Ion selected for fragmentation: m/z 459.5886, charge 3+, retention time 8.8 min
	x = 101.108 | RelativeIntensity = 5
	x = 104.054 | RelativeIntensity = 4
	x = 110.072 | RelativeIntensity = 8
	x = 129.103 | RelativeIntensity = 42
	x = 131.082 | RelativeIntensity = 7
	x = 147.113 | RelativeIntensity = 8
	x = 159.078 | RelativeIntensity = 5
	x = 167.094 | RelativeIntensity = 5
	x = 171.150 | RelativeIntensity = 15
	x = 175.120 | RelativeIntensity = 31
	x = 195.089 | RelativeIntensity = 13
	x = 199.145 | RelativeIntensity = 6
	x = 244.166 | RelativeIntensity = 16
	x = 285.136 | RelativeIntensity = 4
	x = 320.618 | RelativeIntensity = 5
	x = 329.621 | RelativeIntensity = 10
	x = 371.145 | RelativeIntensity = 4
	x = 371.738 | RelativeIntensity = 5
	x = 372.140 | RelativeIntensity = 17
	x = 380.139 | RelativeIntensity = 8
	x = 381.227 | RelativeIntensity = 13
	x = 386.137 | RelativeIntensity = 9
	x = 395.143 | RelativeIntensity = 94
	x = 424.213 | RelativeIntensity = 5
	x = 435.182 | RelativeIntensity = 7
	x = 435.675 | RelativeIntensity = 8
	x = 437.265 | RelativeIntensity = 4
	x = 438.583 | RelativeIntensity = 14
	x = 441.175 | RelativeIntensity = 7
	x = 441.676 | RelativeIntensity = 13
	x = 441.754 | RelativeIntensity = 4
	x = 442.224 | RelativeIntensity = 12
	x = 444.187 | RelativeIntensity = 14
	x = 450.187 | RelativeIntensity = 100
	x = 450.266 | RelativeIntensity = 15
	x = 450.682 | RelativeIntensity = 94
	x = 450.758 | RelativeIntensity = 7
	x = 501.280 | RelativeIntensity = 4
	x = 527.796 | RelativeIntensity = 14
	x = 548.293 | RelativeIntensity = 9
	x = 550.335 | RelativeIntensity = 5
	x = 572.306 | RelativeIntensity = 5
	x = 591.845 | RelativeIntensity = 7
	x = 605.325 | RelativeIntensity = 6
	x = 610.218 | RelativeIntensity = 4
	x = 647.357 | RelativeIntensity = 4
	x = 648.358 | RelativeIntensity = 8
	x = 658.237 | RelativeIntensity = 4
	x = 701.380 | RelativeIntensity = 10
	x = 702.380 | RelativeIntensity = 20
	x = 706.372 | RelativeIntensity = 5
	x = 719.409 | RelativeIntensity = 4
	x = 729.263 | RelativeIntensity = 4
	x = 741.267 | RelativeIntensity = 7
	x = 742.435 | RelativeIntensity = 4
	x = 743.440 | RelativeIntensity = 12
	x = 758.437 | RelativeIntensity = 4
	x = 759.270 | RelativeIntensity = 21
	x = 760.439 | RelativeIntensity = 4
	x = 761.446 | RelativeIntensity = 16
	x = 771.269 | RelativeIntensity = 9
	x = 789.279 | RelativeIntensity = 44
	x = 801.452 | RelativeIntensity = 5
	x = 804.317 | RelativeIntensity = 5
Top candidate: GHKPAQAHYLVR (tentative)
Interpreted peaks: 101.108 is K immonium, 110.072 is H immonium, 167.094 is a2, 175.120 is y1, 195.089 is b2, 527.796 is y9^2, 550.335 is y4, 591.845 is y10^2, 758.437 is y6

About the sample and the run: The study covers Nitratidesulfovibrio vulgaris str. Hildenborough and Methanococcus maripaludis S2. The protein sample was treated with trypsin for digestion. Instrument: Orbitrap Exploris 480; fragmentation: HCD.